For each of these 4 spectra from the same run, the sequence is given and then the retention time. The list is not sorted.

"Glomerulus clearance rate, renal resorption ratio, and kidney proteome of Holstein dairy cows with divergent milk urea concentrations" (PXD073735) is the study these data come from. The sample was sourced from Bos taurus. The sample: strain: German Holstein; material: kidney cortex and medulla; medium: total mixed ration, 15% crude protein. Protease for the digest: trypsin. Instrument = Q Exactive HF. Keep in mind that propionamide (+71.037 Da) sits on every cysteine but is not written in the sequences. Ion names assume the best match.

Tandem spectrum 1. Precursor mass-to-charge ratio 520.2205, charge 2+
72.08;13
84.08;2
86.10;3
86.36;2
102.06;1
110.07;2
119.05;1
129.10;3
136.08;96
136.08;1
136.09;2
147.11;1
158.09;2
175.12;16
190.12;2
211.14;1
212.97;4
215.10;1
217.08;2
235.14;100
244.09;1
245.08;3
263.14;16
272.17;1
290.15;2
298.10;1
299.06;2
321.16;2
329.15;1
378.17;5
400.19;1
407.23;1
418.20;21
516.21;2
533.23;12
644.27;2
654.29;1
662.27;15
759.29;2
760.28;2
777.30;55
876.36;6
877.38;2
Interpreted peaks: 72.08 immonium V; 102.06 immonium E; 136.08 immonium Y; 158.09 y1-17; 175.12 y1; 215.10 VD internal; 217.08 DE-28 internal; 235.14 a2; 244.09 N[Deamidated]Q internal; 245.08 DE internal; 263.14 b2; 290.15 y2; 378.17 b3; 400.19 y3-18; 418.20 y3; 516.21 y4-17; 533.23 y4; 644.27 y5-18; 662.27 y5; 759.29 y6-18; 777.30 y6; 876.36 y7
Top hit: YVDEN[Deamidated]QDR
Posterior probability: 0.98
RT (min): 12.5

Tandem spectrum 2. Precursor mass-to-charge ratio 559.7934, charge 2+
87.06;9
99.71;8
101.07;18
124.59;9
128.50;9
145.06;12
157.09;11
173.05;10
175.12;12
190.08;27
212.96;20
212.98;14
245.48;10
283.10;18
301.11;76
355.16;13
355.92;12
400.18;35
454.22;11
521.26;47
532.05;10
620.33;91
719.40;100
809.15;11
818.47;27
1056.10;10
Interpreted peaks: 101.07 immonium Q; 145.06 a2; 173.05 b2; 175.12 y1; 283.10 b3-18; 301.11 b3; 400.18 b4; 521.26 y5; 620.33 y6; 719.40 y7; 818.47 y8
Top hit: N[Deamidated]GQVVVSASTR
Posterior probability: 0.98
RT (min): 28.5

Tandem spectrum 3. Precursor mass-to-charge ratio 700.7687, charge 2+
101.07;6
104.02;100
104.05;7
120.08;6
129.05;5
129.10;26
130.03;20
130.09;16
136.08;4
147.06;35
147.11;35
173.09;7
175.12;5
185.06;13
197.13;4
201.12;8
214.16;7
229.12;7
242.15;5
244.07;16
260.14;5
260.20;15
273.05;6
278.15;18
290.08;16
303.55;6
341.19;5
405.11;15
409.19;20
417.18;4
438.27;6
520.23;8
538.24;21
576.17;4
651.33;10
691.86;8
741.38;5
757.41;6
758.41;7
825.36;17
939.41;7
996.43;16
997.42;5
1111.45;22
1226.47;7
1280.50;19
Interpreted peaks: 104.05 immonium M; 129.10 y1-18; 130.09 y1-17; 147.06 a1; 147.11 y1; 260.14 y2-18; 278.15 y2; 290.08 b2; 405.11 b3; 409.19 y3; 417.18 CIE internal; 520.23 y4-18; 538.24 y4; 576.17 b5; 651.33 y5; 825.36 y6; 939.41 y7; 996.43 y8; 1111.45 y9; 1226.47 y10
Top hit: CDN[Deamidated]GNCIEMMK
Posterior probability: 0.99
RT (min): 40.6

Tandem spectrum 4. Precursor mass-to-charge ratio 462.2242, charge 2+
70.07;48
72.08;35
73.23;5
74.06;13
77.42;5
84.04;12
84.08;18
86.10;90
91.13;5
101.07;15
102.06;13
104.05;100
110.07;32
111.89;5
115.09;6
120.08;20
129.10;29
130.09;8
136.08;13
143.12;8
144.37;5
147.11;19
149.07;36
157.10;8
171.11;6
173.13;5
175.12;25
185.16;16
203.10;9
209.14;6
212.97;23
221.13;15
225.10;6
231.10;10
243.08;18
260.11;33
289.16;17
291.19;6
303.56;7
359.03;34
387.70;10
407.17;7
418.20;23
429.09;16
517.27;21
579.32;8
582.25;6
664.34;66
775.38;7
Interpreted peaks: 72.08 immonium V; 84.04 immonium E-18; 101.07 immonium Q; 102.06 immonium E; 104.05 immonium M; 120.08 immonium F; 175.12 y1; 243.08 b2-17; 260.11 b2; 289.16 y3; 387.70 y7-18^2+; 407.17 b3; 418.20 y4; 517.27 y5; 664.34 y6; 775.38 y7-17
Top hit: MQFVEGGR
Posterior probability: 0.99
RT (min): 31.9